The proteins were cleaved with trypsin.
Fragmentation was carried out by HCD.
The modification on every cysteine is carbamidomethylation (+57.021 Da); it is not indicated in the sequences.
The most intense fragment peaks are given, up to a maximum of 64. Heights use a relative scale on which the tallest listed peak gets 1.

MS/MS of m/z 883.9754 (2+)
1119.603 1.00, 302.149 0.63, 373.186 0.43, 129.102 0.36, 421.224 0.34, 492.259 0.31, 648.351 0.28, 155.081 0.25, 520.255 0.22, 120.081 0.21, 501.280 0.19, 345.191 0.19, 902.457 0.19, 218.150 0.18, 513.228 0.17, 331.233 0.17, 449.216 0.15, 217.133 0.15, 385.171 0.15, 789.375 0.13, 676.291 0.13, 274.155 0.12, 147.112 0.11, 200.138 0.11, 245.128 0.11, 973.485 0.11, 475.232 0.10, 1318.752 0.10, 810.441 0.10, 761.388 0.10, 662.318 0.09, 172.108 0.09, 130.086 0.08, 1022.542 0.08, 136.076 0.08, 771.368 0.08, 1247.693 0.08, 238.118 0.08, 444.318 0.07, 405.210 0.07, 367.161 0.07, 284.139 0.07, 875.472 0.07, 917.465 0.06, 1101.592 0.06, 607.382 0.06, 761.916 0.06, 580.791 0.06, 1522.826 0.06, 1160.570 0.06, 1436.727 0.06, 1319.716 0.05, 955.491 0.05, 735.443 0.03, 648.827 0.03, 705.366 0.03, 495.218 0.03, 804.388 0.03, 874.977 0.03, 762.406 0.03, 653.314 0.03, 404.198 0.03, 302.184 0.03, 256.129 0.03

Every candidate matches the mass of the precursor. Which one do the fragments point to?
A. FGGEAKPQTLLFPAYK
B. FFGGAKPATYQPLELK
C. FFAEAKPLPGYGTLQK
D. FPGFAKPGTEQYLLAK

D (FPGFAKPGTEQYLLAK).

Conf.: secure
Peak identities:
  120.081 immonium F
  129.102 y1-18
  130.086 y1-17
  136.076 immonium Y
  147.112 y1
  155.081 int. PG
  200.138 y2-18
  217.133 a2
  218.150 y2
  238.118 int. PGT-18
  245.128 b2
  256.129 int. PGT
  274.155 a3
  284.139 b3-18
  302.149 b3
  331.233 y3
  373.186 int. PGFA
  385.171 int. PGTE
  405.210 int. QYL
  421.224 a4
  444.318 y4
  449.216 b4
  492.259 a5
  501.280 int. PGFAK
  513.228 int. PGTEQ
  520.255 b5
  580.791 b11^2
  607.382 y5
  648.351 b6
  653.314 b12-18^2
  662.318 b12^2
  676.291 int. PGTEQY
  735.443 y6
  761.916 y14^2
  810.441 y15^2
  874.977 precursor-18^2
  875.472 precursor-17^2
  1022.542 y9
  1101.592 y10-18
  1119.603 y10
  1160.570 b11
  1247.693 y11
  1318.752 y12
  1436.727 b13
  1522.826 y14